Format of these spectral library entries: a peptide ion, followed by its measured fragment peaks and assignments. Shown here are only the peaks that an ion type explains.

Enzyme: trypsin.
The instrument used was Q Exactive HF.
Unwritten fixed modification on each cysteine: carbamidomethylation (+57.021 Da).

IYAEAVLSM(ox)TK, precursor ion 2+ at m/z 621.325
[171.111, 1](internal-AV) [173.091, 6](internal-AE-CO) [185.164, 1](internal-VL-CO) [201.086, 16](internal-AE)
[207.112, 11](internal-YA-CO) [213.159, 1](internal-VL) [230.149, 1](y2-H2O) [235.074, 1](internal-SM(ox))
[235.107, 12](internal-YA) [248.160, 8](y2) [249.159, 100](a2) [272.123, 18](internal-AEA)
[277.153, 54](b2) [282.144, 1](internal-EAV-H2O) [284.197, 2](internal-AVL) [300.154, 1](internal-EAV)
[331.197, 8](y3-CH4SO) [348.191, 16](b3) [364.147, 9](internal-YAE) [371.191, 6](internal-AEAV)
[395.193, 11](y3) [418.227, 15](y4-CH4SO) [435.187, 12](internal-YAEA) [449.236, 2](a4)
[464.214, 1](y4-H2O) [477.230, 2](b4) [482.226, 32](y4) [531.313, 18](y5-CH4SO)
[548.266, 2](b5) [577.295, 2](y5-H2O) [595.309, 29](y5) [630.381, 10](y6-CH4SO)
[694.378, 15](y6) [701.417, 14](y7-CH4SO) [765.416, 25](y7) [830.458, 15](y8-CH4SO)
[876.445, 4](y8-H2O) [894.461, 15](y8) [901.496, 45](y9-CH4SO) [947.482, 2](y9-H2O)
[965.492, 36](y9) [1064.557, 6](y10-CH4SO) [1128.551, 9](y10)
Estimated confidence: almost certain, 99%

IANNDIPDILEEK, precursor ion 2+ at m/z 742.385
[157.133, 7](a2) [185.128, 22](b2) [213.087, 22](internal-PD) [229.092, 11](internal-NN)
[258.143, 6](y2-H2O) [276.155, 6](y2) [326.170, 25](internal-DIP) [344.119, 41](internal-NND)
[405.197, 8](y3) [415.156, 8](internal-ANND) [511.215, 8](b5-NH3) [518.279, 22](y4)
[528.237, 8](b5) [568.296, 12](internal-PDILE) [631.362, 13](y5) [843.445, 100](y7)
[956.516, 12](y8) [1071.555, 24](y9)
Estimated confidence: almost certain, 99%